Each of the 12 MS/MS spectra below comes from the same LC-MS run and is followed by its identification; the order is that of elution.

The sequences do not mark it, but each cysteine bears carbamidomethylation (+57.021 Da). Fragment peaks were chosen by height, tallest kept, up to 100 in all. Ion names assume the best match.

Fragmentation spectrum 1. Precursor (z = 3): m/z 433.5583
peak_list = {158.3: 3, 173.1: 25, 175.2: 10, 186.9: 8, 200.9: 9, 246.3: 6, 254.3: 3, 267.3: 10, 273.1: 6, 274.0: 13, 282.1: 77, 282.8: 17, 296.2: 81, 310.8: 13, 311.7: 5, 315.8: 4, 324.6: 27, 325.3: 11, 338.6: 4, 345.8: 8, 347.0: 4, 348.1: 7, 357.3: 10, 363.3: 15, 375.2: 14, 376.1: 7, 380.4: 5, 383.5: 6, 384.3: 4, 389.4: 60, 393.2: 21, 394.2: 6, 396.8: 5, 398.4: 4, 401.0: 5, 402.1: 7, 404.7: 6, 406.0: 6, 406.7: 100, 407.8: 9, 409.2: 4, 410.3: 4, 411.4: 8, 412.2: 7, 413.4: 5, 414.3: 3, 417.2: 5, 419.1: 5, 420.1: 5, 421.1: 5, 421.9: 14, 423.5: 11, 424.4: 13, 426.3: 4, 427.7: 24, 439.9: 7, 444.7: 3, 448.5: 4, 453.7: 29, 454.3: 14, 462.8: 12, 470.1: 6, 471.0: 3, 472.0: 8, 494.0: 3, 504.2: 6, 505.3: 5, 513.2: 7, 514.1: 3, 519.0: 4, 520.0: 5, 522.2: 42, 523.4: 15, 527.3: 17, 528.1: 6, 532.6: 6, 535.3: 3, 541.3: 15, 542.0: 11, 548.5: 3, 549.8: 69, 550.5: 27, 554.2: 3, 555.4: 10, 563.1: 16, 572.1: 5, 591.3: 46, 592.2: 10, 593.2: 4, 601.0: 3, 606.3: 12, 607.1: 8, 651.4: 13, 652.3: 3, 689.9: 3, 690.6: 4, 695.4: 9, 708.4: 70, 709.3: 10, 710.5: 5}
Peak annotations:
| m/z | ion |
|---|---|
| 175.2 | y1 |
| 393.2 | y3 |
| 522.2 | y4 |
| 651.4 | y5 |
| 708.4 | y6 |
| 423.5 | y7++ |
| 549.8 | y9++ |
| 606.3 | y10++ |
| 357.3 | b3 |
| 454.3 | b4 |
| 591.3 | b5 |
| 296.2 | b5++ |
| 324.6 | b6++ |
| 389.4 | b7++ |
| 453.7 | b8++ |
| 527.3 | b9++ |
| 563.1 | b10++ |
| 375.2 | y3-H2O |
| 504.2 | y4-H2O |
| 173.1 | a2 |
| 427.7 | prec-H2O+++ |
| 394.2 | y3 M+1 |
| 523.4 | y4 M+1 |
| 592.2 | b5 M+1 |
| 652.3 | y5 M+1 |
| 709.3 | y6 M+1 |
What it could be:
1. SLRPHGEEFAR - 99%
Molecular formula: C56H87N19O17
Monoisotopic mass: 1297.6527 Da
From protein: Glycoside hydrolase family 95 (Amuc_0186, B2UM81)
Location: 410-420

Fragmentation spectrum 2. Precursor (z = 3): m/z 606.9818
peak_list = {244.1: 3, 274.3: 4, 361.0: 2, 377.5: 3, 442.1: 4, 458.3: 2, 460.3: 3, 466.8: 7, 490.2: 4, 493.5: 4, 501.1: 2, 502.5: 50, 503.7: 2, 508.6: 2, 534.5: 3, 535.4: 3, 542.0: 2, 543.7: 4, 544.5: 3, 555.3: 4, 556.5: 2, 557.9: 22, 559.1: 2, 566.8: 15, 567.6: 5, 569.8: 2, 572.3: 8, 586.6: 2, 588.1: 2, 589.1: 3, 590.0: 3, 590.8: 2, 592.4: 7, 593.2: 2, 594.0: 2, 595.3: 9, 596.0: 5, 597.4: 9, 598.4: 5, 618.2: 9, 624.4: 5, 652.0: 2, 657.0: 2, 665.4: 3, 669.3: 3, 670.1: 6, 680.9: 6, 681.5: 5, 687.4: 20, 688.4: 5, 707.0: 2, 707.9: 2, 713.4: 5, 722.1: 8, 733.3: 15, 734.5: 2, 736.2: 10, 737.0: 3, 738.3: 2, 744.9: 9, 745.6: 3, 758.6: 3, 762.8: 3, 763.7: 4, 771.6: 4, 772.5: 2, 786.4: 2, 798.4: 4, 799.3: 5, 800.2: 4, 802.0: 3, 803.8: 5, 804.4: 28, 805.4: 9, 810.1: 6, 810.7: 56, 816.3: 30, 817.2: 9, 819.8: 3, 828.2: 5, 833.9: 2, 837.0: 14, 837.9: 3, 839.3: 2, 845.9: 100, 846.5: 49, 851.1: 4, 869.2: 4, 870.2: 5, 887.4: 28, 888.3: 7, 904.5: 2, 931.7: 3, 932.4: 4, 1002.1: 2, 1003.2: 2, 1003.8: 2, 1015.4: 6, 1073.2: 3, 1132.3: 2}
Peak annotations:
| m/z | ion |
|---|---|
| 490.2 | y4 |
| 618.2 | y5 |
| 733.3 | y6 |
| 804.4 | y7 |
| 932.4 | y8 |
| 466.8 | y8++ |
| 502.5 | y9++ |
| 566.8 | y10++ |
| 680.9 | y12++ |
| 744.9 | y13++ |
| 810.7 | y14++ |
| 845.9 | y15++ |
| 572.3 | b5 |
| 687.4 | b6 |
| 816.3 | b7 |
| 887.4 | b8 |
| 1015.4 | b9 |
| 543.7 | b10++ |
| 786.4 | y7-H2O |
| 557.9 | y10-H2O++ |
| 669.3 | b6-H2O |
| 799.3 | b7-NH3 |
| 837.0 | b15++ or y15-H2O++ |
| 688.4 | b6 M+1 |
| 734.5 | y6 M+1 |
| 805.4 | y7 M+1 |
| 817.2 | b7 M+1 |
| 888.3 | b8 M+1 |
What it could be:
1. KAMQIDEAKADQITEK - 99%
Molecular formula: C76H131N21O28S
Monoisotopic mass: 1817.9193 Da
From protein: Trigger factor (tig, B2UQZ3)
Location: 286-301

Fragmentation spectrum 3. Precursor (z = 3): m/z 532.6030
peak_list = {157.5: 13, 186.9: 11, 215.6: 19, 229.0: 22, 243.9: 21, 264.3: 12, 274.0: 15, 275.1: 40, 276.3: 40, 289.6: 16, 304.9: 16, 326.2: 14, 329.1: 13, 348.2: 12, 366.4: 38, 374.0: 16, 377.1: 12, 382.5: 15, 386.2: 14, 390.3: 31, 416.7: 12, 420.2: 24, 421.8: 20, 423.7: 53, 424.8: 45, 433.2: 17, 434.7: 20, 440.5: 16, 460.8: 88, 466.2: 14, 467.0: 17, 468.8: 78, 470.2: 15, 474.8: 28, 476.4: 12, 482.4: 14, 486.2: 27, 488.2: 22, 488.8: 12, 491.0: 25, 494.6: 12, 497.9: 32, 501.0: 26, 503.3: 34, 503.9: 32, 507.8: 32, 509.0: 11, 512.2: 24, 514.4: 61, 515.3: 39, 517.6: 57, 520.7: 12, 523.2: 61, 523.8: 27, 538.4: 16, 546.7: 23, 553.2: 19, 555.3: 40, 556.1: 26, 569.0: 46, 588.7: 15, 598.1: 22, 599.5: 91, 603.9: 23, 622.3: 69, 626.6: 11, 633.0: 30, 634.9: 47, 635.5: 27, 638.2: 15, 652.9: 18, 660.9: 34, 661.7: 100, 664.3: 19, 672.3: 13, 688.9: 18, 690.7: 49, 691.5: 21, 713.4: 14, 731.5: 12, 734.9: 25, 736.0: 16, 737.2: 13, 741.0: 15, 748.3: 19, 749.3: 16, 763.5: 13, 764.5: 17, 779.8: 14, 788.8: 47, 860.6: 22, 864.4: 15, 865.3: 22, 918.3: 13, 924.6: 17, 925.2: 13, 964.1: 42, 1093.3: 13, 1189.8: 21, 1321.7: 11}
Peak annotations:
| m/z | ion |
|---|---|
| 275.1 | y2 |
| 390.3 | y3 |
| 503.3 | y4 |
| 366.4 | y6++ |
| 555.3 | y9++ |
| 633.0 | y10++ |
| 690.7 | y11++ |
| 460.8 | y11+++ |
| 488.2 | b4 |
| 865.3 | b7 |
| 433.2 | b7++ |
| 964.1 | b8 |
| 1093.3 | b9 |
| 603.9 | b10++ |
| 661.7 | b11++ |
What it could be:
1. TDDRFTEVEIDKK - 99%
Molecular formula: C68H110N18O26
Monoisotopic mass: 1594.7839 Da
From protein: Alpha-1,3-galactosidase B (glaB, B2UNU8)
Location: 343-355

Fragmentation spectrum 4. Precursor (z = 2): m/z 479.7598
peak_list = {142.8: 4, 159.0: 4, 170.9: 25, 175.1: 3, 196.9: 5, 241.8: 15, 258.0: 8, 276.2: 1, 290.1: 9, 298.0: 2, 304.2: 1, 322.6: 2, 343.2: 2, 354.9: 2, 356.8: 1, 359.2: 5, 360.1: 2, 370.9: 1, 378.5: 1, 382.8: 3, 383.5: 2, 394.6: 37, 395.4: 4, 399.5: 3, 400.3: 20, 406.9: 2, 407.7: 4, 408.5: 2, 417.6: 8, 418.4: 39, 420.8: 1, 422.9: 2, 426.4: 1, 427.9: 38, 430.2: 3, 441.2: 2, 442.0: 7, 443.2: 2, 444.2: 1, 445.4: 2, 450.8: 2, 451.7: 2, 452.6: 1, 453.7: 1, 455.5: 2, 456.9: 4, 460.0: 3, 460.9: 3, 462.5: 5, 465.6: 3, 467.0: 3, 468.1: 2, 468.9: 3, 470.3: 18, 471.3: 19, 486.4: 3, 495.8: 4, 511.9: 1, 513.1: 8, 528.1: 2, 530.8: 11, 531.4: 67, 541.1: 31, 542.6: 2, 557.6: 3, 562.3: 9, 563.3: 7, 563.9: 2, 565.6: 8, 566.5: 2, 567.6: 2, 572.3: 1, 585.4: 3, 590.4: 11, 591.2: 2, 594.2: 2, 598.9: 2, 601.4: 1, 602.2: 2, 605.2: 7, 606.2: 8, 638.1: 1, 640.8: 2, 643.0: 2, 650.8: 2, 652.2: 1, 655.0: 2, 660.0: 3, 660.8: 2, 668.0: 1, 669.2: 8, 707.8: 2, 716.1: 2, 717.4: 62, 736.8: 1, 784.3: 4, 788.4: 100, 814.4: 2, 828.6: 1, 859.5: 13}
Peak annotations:
| m/z | ion |
|---|---|
| 175.1 | y1 |
| 290.1 | y2 |
| 418.4 | y3 |
| 531.4 | y4 |
| 717.4 | y5 |
| 788.4 | y6 |
| 394.6 | y6++ |
| 859.5 | y7 |
| 170.9 | b2 |
| 241.8 | b3 |
| 427.9 | b4 |
| 541.1 | b5 |
| 669.2 | b6 |
| 784.3 | b7 |
| 400.3 | y3-H2O or a4 |
| 513.1 | y4-H2O or a5 |
| 159.0 | imm W |
What it could be:
1. VAAWIQDR - 99%
Molecular formula: C43H67N13O12
Monoisotopic mass: 957.5032 Da
From protein: NADH-quinone oxidoreductase subunit H (nuoH, B2ULY6)
Location: 49-56

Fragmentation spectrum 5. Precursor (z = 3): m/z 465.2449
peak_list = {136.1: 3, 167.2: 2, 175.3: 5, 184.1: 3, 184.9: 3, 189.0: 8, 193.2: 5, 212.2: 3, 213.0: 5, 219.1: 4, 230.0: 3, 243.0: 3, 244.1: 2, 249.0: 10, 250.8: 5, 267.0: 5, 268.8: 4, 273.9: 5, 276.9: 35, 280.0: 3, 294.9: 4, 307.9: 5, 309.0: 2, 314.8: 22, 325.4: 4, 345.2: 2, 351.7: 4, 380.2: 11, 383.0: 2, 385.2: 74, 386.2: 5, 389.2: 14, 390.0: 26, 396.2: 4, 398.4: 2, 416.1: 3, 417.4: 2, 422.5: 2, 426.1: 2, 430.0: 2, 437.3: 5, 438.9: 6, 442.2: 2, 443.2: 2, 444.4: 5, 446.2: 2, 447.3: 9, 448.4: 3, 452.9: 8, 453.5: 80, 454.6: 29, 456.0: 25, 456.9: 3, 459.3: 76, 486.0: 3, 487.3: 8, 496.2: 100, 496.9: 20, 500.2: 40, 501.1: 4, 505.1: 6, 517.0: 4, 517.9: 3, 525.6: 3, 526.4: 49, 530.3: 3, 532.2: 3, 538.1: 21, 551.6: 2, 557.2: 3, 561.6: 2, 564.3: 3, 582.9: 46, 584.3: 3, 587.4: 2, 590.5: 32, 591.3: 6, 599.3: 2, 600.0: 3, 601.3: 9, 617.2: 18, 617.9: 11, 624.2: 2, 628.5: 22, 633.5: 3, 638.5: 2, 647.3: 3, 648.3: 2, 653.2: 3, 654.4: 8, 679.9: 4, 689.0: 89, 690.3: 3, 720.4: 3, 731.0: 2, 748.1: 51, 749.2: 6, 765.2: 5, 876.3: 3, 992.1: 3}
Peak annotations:
| m/z | ion |
|---|---|
| 385.2 | y3 |
| 500.2 | y4 |
| 628.5 | y5 |
| 314.8 | y5++ |
| 380.2 | y6++ |
| 526.4 | y8++ |
| 582.9 | y9++ |
| 389.2 | y9+++ |
| 230.0 | b2 |
| 452.9 | y7-H2O++ |
| 496.2 | b8-H2O++ |
| 601.3 | b10-H2O++ |
| 459.3 | prec-H2O+++ |
| 136.1 | imm Y |
| 386.2 | y3 M+1 |
| 501.1 | y4 M+1 |
What it could be:
1. QTLEYMKDPIR - 99%
Molecular formula: C61H100N16O19S
Monoisotopic mass: 1392.7071 Da
From protein: Type II and III secretion system protein (Amuc_1098, B2UR39)
Location: 158-168

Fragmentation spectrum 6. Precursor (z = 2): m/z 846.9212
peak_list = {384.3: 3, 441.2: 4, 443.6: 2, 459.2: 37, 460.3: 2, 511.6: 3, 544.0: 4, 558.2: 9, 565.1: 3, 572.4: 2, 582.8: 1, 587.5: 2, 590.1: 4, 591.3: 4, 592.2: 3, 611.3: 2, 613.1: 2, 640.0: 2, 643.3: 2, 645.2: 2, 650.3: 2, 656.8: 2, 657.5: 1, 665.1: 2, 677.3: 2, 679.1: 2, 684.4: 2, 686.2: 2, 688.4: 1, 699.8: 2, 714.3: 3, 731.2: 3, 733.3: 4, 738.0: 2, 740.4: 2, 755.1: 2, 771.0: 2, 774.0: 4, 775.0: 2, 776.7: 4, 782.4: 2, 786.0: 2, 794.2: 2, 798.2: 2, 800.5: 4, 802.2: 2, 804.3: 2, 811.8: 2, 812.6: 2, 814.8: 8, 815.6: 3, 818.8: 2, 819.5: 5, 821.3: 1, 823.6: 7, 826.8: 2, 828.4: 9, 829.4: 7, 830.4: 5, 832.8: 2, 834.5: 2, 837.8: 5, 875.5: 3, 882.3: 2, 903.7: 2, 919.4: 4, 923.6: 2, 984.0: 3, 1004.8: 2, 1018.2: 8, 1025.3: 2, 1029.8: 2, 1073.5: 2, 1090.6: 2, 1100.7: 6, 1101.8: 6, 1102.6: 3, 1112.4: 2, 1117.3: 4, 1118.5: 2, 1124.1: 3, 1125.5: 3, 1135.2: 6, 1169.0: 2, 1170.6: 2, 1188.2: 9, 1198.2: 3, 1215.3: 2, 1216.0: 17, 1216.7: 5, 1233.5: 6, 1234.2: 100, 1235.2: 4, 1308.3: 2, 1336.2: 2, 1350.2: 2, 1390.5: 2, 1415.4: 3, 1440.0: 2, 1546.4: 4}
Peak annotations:
| m/z | ion |
|---|---|
| 459.2 | y4 |
| 558.2 | y5 |
| 1018.2 | y9 |
| 1188.2 | y11 |
| 774.0 | b8 |
| 1135.2 | b11 |
| 1234.2 | b12 |
| 1546.4 | b15 |
| 544.0 | b6-H2O |
| 1117.3 | b11-H2O |
| 460.3 | y4 M+1 |
| 775.0 | b8 M+1 |
| 1118.5 | b11-H2O M+1 |
| 1235.2 | b12 M+1 |
What it could be:
1. SGCSIGIVDM(+15.99)VVPSQK - 99%
Molecular formula: C70H121N19O25S2
Monoisotopic mass: 1691.8222 Da
From protein: DNA-directed RNA polymerase subunit beta' (rpoC, B2UQY1)
Location: 646-661

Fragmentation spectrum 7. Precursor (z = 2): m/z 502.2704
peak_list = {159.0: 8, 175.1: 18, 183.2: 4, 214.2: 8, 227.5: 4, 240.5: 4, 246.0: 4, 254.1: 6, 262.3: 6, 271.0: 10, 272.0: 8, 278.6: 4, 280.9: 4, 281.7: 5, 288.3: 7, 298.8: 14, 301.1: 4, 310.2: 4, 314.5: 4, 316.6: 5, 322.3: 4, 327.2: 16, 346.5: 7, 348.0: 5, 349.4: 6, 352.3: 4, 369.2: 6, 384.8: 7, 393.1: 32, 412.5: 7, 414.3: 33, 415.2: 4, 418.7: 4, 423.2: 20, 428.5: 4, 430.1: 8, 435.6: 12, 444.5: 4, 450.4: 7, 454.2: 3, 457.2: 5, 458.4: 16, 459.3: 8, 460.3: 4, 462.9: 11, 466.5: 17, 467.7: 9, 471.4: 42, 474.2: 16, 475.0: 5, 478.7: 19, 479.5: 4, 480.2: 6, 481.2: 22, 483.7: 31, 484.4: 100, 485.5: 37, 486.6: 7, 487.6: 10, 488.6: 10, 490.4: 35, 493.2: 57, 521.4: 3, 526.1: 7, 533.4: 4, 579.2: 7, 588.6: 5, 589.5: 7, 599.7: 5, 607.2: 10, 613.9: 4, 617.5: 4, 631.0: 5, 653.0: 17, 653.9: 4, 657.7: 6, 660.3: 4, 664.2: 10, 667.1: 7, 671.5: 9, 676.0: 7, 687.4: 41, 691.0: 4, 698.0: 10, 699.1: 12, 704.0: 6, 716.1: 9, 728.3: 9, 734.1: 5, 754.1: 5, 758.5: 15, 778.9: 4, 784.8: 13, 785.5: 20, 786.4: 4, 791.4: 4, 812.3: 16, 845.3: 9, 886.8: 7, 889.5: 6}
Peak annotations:
| m/z | ion |
|---|---|
| 175.1 | y1 |
| 288.3 | y2 |
| 687.4 | y5 |
| 758.5 | y6 |
| 845.3 | y7 |
| 423.2 | y7++ |
| 246.0 | b3 |
| 369.2 | y3-H2O |
| 493.2 | prec-H2O++ |
What it could be:
1. GTSAWNVLR - 99%
Molecular formula: C44H70N14O13
Monoisotopic mass: 1002.5247 Da
From protein: Phenylalanine--tRNA ligase beta subunit (pheT, B2UP38)
Location: 364-372

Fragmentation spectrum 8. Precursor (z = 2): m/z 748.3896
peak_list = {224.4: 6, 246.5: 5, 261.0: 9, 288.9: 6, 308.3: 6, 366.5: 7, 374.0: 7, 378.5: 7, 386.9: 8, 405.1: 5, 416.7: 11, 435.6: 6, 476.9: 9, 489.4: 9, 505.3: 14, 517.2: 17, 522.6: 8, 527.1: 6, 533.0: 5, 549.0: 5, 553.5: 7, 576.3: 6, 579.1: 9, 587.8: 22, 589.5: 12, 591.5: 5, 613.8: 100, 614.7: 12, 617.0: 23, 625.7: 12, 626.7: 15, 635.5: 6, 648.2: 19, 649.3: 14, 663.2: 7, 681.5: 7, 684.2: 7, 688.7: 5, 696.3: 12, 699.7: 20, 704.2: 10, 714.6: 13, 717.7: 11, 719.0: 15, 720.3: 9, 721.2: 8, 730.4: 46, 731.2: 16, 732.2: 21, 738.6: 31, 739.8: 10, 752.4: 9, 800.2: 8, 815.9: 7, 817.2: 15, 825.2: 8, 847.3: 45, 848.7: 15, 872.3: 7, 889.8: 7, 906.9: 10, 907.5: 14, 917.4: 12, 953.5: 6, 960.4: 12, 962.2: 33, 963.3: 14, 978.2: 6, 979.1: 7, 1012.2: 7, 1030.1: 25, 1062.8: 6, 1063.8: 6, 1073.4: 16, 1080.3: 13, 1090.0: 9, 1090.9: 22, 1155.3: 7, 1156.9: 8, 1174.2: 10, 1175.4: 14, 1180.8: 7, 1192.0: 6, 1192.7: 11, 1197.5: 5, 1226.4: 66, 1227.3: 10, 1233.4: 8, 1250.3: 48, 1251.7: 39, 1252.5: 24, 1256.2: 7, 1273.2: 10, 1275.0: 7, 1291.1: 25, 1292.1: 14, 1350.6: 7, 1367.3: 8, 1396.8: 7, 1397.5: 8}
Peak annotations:
| m/z | ion |
|---|---|
| 917.4 | y7 |
| 1226.4 | y10 |
| 613.8 | y10++ |
| 1227.3 | y10 M+1 |
What it could be:
1. LGVPVISEEDFYK - 90%
Molecular formula: C70H106N14O22
Monoisotopic mass: 1494.7606 Da
From protein: DNA ligase (ligA, B2UL69)
Location: 778-790

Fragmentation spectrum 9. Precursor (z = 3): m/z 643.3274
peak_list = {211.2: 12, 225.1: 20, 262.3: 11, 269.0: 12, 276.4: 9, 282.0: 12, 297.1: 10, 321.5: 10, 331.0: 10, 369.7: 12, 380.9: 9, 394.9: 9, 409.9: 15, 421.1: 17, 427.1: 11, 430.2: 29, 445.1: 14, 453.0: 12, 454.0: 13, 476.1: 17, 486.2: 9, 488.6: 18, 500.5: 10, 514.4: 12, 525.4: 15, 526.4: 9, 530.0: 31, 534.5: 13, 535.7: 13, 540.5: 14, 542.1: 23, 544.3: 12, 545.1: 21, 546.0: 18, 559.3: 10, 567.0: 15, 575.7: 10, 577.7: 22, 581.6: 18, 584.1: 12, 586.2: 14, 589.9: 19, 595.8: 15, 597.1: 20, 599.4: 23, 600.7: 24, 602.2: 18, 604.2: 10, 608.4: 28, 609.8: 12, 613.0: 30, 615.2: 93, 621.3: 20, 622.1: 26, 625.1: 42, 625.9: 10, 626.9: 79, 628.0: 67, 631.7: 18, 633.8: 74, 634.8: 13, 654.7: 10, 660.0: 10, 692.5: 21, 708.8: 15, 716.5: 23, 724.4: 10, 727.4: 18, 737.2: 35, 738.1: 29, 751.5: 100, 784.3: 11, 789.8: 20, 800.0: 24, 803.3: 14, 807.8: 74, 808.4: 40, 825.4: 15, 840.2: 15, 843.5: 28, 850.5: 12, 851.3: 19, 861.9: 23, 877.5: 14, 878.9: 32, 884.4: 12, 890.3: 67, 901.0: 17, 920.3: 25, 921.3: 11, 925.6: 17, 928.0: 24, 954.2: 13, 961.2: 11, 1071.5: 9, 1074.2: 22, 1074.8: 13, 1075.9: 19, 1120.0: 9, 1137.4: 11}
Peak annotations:
| m/z | ion |
|---|---|
| 545.1 | y5 |
| 751.5 | y13++ |
| 807.8 | y14++ |
| 843.5 | y15++ |
| 878.9 | y16++ |
| 427.1 | b5 |
| 692.5 | b13++ |
| 877.5 | b17++ |
| 225.1 | b3-H2O |
What it could be:
1. GNAAIAQFFGDKYGDVVR - 99%
Molecular formula: C87H130N24O26
Monoisotopic mass: 1926.9588 Da
From protein: Alanine--tRNA ligase (alaS, B2UKT4)
Location: 659-676

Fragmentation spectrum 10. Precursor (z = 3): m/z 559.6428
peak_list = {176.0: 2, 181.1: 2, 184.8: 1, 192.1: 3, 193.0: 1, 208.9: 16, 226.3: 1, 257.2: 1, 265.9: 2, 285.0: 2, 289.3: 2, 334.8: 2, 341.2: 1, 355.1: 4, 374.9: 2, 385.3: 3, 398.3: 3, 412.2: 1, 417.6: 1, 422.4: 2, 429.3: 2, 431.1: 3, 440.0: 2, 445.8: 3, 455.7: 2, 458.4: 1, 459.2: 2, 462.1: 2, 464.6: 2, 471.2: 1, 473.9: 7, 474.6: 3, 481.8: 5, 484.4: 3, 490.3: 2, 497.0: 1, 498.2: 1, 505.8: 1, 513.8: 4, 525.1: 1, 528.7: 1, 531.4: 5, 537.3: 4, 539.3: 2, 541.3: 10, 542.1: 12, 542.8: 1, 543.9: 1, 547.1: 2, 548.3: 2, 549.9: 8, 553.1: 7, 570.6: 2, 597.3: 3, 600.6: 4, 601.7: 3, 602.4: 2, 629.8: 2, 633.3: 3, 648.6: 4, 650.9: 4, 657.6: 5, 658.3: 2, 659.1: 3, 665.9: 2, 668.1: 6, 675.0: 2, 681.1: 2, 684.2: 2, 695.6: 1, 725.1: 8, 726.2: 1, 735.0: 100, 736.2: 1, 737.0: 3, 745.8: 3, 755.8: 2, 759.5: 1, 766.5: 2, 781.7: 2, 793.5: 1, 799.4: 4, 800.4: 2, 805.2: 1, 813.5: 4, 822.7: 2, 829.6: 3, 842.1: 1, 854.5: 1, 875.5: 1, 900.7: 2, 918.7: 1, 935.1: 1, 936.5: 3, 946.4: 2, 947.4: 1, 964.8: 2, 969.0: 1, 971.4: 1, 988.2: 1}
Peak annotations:
| m/z | ion |
|---|---|
| 597.3 | y5 |
| 735.0 | y14++ |
| 208.9 | b2 |
| 541.3 | b11++ |
| 548.3 | b5-H2O |
What it could be:
1. AHPLFSGLVSAALEHK - 98%
Molecular formula: C77H121N21O21
Monoisotopic mass: 1675.9046 Da
From protein: CTP synthase (pyrG, B2ULX0)
Location: 517-532

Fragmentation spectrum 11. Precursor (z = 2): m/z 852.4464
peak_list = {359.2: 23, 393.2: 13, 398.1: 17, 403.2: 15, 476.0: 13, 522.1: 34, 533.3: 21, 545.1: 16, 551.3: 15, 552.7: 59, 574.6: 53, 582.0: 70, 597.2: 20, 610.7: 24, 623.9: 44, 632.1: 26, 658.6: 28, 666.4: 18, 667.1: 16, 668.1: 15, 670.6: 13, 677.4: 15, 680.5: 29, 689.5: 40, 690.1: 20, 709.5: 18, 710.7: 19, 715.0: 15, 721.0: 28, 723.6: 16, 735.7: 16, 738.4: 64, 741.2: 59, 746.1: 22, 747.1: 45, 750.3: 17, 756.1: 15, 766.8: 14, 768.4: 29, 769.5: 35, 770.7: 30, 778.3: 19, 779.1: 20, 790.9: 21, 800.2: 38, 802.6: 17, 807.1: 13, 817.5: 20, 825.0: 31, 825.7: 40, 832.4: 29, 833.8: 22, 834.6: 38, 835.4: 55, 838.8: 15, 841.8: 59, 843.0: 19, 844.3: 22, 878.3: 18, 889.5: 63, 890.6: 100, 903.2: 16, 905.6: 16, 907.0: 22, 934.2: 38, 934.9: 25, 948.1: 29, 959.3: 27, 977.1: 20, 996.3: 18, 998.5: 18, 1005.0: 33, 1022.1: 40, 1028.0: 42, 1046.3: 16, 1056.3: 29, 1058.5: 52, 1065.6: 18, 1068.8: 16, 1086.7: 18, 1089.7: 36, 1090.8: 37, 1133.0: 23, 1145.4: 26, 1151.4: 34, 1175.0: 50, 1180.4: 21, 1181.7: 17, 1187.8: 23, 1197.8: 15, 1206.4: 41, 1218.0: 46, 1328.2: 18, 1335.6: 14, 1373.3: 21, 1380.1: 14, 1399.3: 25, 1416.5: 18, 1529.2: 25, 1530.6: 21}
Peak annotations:
| m/z | ion |
|---|---|
| 359.2 | y3 |
| 658.6 | y6 |
| 832.4 | y8 |
| 889.5 | y9 |
| 1089.7 | y11 |
| 959.3 | b10 |
| 1046.3 | b11 |
| 1145.4 | b12 |
| 597.2 | b6-H2O |
What it could be:
1. SALDVESIGSSVAEALR - 90%
Molecular formula: C71H122N20O28
Monoisotopic mass: 1702.8737 Da
From protein: DNA ligase (ligA, B2UL69)
Location: 495-511

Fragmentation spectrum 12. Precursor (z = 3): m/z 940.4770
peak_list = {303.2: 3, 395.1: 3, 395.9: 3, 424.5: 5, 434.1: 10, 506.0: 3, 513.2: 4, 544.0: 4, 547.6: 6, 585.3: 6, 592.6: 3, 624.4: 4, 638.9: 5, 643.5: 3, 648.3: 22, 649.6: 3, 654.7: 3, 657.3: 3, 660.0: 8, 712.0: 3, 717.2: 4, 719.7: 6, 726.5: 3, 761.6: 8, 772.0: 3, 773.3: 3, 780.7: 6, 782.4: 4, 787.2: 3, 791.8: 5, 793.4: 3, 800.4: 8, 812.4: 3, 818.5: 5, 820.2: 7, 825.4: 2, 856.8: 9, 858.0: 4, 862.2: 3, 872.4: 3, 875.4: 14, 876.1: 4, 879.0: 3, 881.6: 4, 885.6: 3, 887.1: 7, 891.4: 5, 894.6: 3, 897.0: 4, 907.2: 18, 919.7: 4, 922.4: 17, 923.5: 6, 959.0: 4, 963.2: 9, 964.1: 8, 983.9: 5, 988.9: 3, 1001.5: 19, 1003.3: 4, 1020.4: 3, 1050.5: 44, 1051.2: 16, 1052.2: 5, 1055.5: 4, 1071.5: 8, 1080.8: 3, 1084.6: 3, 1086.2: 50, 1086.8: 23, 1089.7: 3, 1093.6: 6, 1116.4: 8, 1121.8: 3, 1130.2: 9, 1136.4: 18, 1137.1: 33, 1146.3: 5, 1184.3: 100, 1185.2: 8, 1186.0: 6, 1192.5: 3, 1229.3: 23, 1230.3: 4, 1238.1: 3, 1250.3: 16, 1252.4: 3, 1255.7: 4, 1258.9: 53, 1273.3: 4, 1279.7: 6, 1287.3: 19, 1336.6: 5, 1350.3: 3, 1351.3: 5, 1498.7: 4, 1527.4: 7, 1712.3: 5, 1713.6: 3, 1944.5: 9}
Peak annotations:
| m/z | ion |
|---|---|
| 434.1 | y4 |
| 648.3 | y6 |
| 875.4 | y9 |
| 1238.1 | y25++ |
| 513.2 | b6 |
| 660.0 | b7 |
| 717.2 | b8 |
| 887.1 | b10 |
| 1130.2 | b12 |
| 1229.3 | b13 |
| 800.4 | b17++ |
| 856.8 | b18++ |
| 907.2 | b19++ |
| 1944.5 | b20 |
| 1001.5 | b21++ |
| 1051.2 | b22++ |
| 1086.2 | b23++ |
| 1137.1 | b24++ |
| 1258.9 | b26++ |
| 1287.3 | b27++ |
| 1071.5 | y22-H2O++ |
| 1184.3 | b25-H2O++ |
| 1230.3 | b13 M+1 |
What it could be:
1. SDAAPAFGGIENVPTTAITMGVATIMGAR - 99%
Molecular formula: C121H199N33O40S2
Monoisotopic mass: 2818.3994 Da
From protein: Glucosamine-6-phosphate deaminase (nagB, B2UN29)
Location: 225-253

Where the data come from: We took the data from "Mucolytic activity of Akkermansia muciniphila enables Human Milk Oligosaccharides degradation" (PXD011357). Origin (species): Akkermansia muciniphila ATCC BAA-835. The study asks whether Akkermansia muciniphila can grow on human milk and degrade human milk oligosaccharides using its mucin-degrading enzymes. Label-free proteomics compared cells grown in basal medium with purified mucin (15 h) against cells grown with 10% human milk (48 h), with 4 biological replicates each and each gel lane cut into three slices. Cell pellets lysed in SDS/DTT buffer by sonication; 40 µg protein run on a Bis-Tris gel, each lane cut into 3 slices, in-gel trypsin digestion; nLC-MS/MS on LTQ-Orbitrap XL, MaxQuant label-free quantification. Recorded for this sample: strain: Muc T (ATCC BAA-835); material: cells; genotype: wild type; medium: basal medium with 0.5% purified mucin; time: 15 h. Protease: trypsin. Note that fragmentation was by CID. Fragment m/z values are accurate only to about 0.5.